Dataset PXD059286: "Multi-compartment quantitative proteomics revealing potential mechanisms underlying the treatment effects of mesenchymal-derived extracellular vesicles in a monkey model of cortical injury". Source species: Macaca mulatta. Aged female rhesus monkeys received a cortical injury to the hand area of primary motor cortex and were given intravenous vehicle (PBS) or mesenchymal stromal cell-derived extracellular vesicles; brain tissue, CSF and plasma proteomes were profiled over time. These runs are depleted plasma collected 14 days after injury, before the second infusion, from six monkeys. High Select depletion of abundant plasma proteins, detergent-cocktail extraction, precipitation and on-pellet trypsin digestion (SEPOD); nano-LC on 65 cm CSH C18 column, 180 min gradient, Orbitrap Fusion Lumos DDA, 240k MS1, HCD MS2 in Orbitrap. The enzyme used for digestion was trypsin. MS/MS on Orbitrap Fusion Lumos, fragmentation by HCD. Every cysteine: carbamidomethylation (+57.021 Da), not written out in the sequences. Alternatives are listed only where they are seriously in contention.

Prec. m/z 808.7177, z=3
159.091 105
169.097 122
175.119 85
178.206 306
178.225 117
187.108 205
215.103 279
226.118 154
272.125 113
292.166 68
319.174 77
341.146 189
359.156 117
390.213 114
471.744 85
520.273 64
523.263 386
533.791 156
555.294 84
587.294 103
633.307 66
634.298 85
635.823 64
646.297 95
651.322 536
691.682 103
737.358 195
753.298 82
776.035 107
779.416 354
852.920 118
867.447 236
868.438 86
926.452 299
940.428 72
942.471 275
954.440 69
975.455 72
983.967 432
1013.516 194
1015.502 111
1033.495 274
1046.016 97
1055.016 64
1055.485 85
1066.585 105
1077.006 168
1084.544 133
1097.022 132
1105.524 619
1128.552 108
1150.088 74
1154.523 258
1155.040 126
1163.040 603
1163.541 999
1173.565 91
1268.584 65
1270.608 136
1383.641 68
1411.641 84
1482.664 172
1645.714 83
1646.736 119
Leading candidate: VDGSVDFYRDWAAYKQGFGSR - very strong
Chemical formula: C110H154N30O33 | Mass error: +0.7 ppm | Share of listed intensity explained: 72% | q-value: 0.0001 | Neutral mass: 2423.131 Da
Fragment assignments: imm(W) (159.091), y1 (175.119), a2 (187.108), b2 (215.103), b3 (272.125), YK internal (292.166), y3 (319.174), b4-H2O (341.146), b4 (359.156), y7(2+) (390.213), y8(2+) (471.744), y5 (523.263), y6-H2O (633.307), y6-NH3 (634.298), y11(2+) (635.823), y6 (651.322), y19(3+) (737.358), y7 (779.416), y14(2+) (852.920), y15(2+) (926.452), y8 (942.471), y16-NH3(2+) (975.455), y16(2+) (983.967), y9 (1013.516), y17(2+) (1033.495), y18(2+) (1077.006), y10 (1084.544), y19-NH3(2+) (1097.022), y19(2+) (1105.524), b10 (1154.523), y20(2+) (1163.040), y20(2+) 13C (1163.541), a12 (1383.641), b12 (1411.641), b13 (1482.664), b14 (1645.714)